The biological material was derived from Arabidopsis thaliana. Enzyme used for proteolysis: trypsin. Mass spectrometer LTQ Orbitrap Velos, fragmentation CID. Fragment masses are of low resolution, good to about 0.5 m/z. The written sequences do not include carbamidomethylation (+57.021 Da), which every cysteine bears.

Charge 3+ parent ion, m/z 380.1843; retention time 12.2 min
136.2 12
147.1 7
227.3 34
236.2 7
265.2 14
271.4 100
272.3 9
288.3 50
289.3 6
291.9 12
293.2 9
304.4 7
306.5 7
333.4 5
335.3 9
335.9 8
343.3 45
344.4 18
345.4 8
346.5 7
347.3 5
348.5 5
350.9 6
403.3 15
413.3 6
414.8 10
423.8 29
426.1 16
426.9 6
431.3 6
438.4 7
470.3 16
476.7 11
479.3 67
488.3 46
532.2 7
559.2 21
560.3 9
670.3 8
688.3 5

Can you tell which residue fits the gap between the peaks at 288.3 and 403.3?
The spacing of 115.0 matches aspartate (D), whose residue mass is 115.0.

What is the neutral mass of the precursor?
Neutral mass = 3 × (m/z − 1.00728) = 1137.531 Da.

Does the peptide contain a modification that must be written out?
No modification to report.

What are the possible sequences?
- YEKGEEDIR [0.99]

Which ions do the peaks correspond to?
imm Y (136.2), a_2 (265.2), y_2 (288.3), b_2 (293.2), b_5^2 (304.4), y_3 (403.3), y_7-H2O^2 (414.8), y_7^2 (423.8), b_7^2 (426.1), y_8-H2O^2 (479.3), y_8^2 (488.3), y_4 (532.2)